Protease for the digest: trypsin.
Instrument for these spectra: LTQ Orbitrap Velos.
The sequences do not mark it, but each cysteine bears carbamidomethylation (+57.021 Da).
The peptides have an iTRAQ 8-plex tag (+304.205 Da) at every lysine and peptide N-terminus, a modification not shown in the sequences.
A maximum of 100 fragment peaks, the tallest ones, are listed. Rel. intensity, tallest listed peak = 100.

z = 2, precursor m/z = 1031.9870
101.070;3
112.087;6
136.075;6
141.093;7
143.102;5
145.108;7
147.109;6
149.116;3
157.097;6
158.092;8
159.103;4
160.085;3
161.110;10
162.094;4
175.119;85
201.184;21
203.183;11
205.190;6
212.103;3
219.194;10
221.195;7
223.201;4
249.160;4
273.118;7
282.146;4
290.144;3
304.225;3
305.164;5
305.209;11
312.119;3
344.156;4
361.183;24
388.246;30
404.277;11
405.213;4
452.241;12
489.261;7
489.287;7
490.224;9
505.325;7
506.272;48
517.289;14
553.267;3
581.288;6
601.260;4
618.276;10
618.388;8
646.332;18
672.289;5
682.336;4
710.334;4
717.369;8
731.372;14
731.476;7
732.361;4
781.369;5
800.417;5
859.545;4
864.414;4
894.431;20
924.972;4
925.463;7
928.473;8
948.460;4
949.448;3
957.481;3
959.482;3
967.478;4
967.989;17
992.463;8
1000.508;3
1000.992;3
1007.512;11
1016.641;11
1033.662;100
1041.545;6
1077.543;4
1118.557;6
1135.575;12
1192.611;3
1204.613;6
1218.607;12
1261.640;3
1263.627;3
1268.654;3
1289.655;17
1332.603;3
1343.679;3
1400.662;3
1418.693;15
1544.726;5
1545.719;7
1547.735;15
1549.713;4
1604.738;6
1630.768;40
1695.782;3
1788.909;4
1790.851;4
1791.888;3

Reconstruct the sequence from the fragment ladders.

Converting the precursor at m/z 1031.9870 (2+) to neutral mass gives 2061.959 Da.

y series (read from the C-terminus; start 19.018, water plus a proton):
y1 175.119: +156.101 = R
y2 290.144: +115.025 = D
y3 361.183: +71.039 = A
y4 490.224: +129.041 = E
y5 618.276: +128.052 = Q
y6 731.372: +113.096 = L/I
y7 894.431: +163.059 = Y
y8 1007.512: +113.081 = L/I
y9 1135.575: +128.063 = Q
MH+ minus the last y ion: 927.39 = an unassigned stretch

Reading the b ions from the N-terminus, with a proton (1.007) as the start:
b1 452.241: +451.234 = M(+15.99) with the terminal +304.21
b2 581.288: +129.047 = E
b3 710.334: +129.046 = E
b4 781.369: +71.035 = A
b 1332.603: +551.234 = an unassigned stretch

The complement of y 1135.575 lies 147.03 from b 781.369: M(+15.99)

The matched sequence, M[+15.9949]EEAM[+15.9949]QLYLQEADR, has a theoretical mass of 2061.965 Da. The mass differences alone cannot distinguish L from I.

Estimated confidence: confident, 99%
Assignments: y(1)+ = 175.12, y(2)+ = 290.14, y(3)+ = 361.18, y(4)+ = 490.22, y(5)+ = 618.28, y(6)+ = 731.37, y(7)+ = 894.43, y(8)+ = 1007.51, y(9)+ = 1135.58, b(1)+ = 452.24, b(2)+ = 581.29, b(3)+ = 710.33, b(4)+ = 781.37, b(8)+ = 1332.60, y(1)-NH3+ = 158.09, y(2)-NH3+ = 273.12, y(3)-NH3+ = 344.16, y(5)-NH3+ = 601.26, y(9)-NH3+ = 1118.56, y(10)-CH4SO+ = 1218.61, y(12)-CH4SO+ = 1418.69, y(13)-CH4SO+ = 1547.74, b(2)-CH4SO+ = 517.29, b(3)-CH4SO+ = 646.33, b(4)-CH4SO+ = 717.37, b(6)-CH4SO+ = 992.46, a(3)+ = 682.34, int QLY = 405.21, immonium Q = 101.07, immonium R-NH3 = 112.09, immonium Y = 136.08